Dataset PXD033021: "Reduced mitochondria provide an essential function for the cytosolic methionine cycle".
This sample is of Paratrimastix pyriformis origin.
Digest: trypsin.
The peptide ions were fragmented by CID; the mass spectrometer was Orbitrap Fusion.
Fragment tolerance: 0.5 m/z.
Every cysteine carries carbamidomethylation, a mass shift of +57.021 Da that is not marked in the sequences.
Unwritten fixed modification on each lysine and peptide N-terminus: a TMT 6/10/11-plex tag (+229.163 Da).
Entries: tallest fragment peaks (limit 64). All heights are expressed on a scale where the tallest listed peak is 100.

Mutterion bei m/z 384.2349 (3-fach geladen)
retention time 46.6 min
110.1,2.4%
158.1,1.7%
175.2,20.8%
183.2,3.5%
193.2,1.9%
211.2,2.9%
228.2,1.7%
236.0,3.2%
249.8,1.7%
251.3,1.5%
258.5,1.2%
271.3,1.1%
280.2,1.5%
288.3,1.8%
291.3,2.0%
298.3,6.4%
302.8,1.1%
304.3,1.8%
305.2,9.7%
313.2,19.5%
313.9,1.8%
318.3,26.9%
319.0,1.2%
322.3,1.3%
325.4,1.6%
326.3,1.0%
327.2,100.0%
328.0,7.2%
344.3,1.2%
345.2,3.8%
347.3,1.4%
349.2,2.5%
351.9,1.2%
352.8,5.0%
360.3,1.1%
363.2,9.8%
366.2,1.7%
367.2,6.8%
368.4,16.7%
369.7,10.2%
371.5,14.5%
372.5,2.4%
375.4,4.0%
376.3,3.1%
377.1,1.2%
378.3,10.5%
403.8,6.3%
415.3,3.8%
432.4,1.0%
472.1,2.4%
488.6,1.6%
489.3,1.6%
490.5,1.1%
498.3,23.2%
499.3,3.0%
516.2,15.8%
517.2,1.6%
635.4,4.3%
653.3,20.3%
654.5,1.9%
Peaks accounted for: y1 +R = 175.2, b2 +NA = 415.3, b3 +T = 516.2, b4 +H = 653.3, b4++ = 327.2, y3-H2O = 367.2, y5++ or b4-H2O++ = 318.3, y4 or b3-H2O = 498.3, parent-H2O+++ = 378.3, Imm-H = 110.1, b3 13C = 517.2, b4 13C = 654.5
Candidate: NATHIPLR [almost certain]
Modified residues: only the fixed ones | Chemical formula: C48[13C]4H88N15[15N]O13 | Share of listed intensity explained: 57% | Bond coverage: 4 of 7 | Species: Paratrimastix pyriformis | Observed mass: 1149.683 Da | Order not fixed by the main ion series: N1-A2, I5-L7